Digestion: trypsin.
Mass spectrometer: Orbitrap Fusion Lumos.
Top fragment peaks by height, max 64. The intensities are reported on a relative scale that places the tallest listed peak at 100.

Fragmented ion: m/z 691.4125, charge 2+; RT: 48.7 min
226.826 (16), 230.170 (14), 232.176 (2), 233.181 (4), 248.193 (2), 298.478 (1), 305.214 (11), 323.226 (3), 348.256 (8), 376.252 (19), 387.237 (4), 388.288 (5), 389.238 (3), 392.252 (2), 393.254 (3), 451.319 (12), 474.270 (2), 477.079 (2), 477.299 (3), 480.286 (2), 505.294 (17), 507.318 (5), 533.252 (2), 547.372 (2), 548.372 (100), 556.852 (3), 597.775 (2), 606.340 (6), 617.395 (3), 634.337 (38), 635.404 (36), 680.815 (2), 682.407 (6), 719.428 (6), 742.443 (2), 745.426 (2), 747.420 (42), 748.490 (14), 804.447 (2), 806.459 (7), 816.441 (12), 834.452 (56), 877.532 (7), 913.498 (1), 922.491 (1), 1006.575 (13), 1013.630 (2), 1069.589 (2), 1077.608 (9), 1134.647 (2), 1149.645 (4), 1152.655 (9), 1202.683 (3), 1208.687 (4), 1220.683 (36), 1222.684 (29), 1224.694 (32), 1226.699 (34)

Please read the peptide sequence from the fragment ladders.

The neutral mass of the precursor (m/z 691.4125, 2+) is 1380.810 Da.

The y ions, taken from the C-terminus, build up from water plus a proton (19.018):
y1 451.319: +432.301 = K(+304.21)
y2 548.372: +97.053 = P
y3 635.404: +87.032 = S
y4 748.490: +113.086 = L/I
y5 877.532: +129.042 = E
y6 1006.575: +129.043 = E
How far from the last y ion to MH+? 375.24 = A with the terminal +304.21

b series from the N-terminal end, starting value H+ (1.007):
b1 376.252: +375.245 = A with the terminal +304.21
b2 505.294: +129.042 = E
b3 634.337: +129.043 = E
b4 747.420: +113.083 = L/I
b5 834.452: +87.032 = S
Final b -> MH+ less water: 529.36 = a gap that fits K(+304.21) + P (order open)

The assignment is [TMTpro]-AEELSPK[TMTpro], and calculation gives its mass as 1380.811 Da. These steps cannot tell L from I.

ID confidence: almost certain, 99%
Peak labels: 548.372 (y2+) | 834.452 (b5+) | 747.420 (b4+) | 634.337 (b3+) | 635.404 (y3+) | 376.252 (b1+) | 505.294 (b2+) | 748.490 (y4+) | 1006.575 (y6+) | 451.319 (y1+) | 816.441 (b5-H2O+) | 305.214 (tag ion) | 348.256 (a1+) | 806.459 (a5+) | 877.532 (y5+) | 606.340 (a3+) | 682.407 (p-H2O++) | 719.428 (a4+) | 617.395 (y3-H2O+) | 477.299 (a2+) | 913.498 (b6-H2O+)